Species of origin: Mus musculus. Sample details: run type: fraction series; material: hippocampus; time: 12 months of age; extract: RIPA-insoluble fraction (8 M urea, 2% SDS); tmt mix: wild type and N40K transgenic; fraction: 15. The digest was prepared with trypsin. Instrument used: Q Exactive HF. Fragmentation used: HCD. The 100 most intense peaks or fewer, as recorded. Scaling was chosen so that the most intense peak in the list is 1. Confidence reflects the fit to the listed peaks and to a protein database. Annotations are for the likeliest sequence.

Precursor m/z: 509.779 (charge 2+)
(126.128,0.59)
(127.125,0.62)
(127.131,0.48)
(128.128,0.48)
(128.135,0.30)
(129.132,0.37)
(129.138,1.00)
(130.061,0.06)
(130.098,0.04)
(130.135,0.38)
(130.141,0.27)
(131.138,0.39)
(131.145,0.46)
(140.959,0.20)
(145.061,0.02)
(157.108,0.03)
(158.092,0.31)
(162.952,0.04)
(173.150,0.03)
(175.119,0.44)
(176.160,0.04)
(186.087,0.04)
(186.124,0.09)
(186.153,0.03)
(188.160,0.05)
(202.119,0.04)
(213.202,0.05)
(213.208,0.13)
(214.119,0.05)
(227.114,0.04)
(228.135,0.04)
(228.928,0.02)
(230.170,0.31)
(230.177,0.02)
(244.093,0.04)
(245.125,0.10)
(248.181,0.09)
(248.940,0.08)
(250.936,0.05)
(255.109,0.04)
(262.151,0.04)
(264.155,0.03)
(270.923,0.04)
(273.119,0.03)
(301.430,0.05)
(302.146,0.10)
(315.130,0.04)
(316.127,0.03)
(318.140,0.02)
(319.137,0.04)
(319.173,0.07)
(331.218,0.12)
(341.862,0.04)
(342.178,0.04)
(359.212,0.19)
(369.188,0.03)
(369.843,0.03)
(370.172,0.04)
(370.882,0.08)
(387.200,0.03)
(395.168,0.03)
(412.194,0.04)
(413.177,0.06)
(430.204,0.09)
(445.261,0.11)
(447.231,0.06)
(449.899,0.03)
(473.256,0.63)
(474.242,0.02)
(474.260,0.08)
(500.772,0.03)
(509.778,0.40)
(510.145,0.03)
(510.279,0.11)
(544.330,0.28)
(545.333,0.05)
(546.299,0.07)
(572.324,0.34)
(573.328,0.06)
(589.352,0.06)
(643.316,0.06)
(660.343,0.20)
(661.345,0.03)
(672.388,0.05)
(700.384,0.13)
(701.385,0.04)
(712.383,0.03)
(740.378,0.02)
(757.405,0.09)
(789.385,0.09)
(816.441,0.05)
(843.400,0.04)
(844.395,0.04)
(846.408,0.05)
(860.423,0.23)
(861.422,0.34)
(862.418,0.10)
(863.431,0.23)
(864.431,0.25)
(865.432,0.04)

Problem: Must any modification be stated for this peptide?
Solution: Yes, it bears a TMT 6/10/11-plex tag on the N-terminus.

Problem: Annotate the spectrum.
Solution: [(175.119, "y1"), (262.151, "y2"), (319.173, "y3"), (447.231, "y4"), (546.299, "y5"), (660.343, "y6"), (359.212, "b1"), (473.256, "b2"), (572.324, "b3"), (700.384, "b4"), (757.405, "b5"), (157.108, "y1-18"), (158.092, "y1-17"), (245.125, "y2-17"), (302.146, "y3-17"), (430.204, "y4-17"), (643.316, "y6-17"), (740.378, "b5-17"), (331.218, "a1"), (445.261, "a2"), (544.330, "a3"), (672.388, "a4"), (500.772, "prec-18^2+"), (509.778, "prec^2+"), (145.061, "int. GS"), (186.087, "int. QG"), (186.124, "int. NV-28"), (214.119, "int. NV"), (228.135, "int. VQ"), (255.109, "int. QGS-18"), (273.119, "int. QGS"), (342.178, "int. NVQ"), (230.170, "cleaved tag"), (126.128, "tag reporter"), (127.125, "tag reporter"), (127.131, "tag reporter"), (128.128, "tag reporter"), (128.135, "tag reporter"), (129.132, "tag reporter"), (129.138, "tag reporter"), (130.135, "tag reporter"), (130.141, "tag reporter"), (131.138, "tag reporter"), (131.145, "tag reporter"), (474.260, "b2 isotope"), (510.279, "prec^2+ isotope"), (545.333, "a3 isotope"), (573.328, "b3 isotope"), (661.345, "y6 isotope"), (701.385, "b4 isotope")]

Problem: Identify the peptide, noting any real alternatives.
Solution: (+229.16)-ENVQGSR
P(correct): 99%

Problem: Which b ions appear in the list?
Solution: b1, b2, b3, b4 and b5.